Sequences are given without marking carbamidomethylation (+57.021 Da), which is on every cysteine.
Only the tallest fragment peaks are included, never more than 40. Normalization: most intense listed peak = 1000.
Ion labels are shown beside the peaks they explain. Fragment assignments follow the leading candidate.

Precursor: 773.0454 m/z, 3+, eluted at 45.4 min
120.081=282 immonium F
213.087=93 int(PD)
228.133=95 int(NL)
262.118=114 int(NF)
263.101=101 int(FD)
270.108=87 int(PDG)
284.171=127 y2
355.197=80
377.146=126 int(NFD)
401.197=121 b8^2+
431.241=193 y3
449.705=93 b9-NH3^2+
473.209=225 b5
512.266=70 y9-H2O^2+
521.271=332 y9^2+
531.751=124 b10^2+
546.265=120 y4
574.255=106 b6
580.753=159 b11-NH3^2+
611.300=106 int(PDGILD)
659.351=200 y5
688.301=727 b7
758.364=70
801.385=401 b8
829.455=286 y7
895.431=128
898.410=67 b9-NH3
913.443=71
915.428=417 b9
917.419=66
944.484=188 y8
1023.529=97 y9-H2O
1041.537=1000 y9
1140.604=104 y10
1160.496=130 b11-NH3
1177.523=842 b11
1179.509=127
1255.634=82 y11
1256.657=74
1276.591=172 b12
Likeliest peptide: RGGSDTNLNFDVPDGILDFHK (0.99)
Molecular formula: C101H153N29O34; Error: +0.4 ppm

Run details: Experimental condition: run type: standard. Fragmentation method: HCD. Origin: chemical peptide synthesis.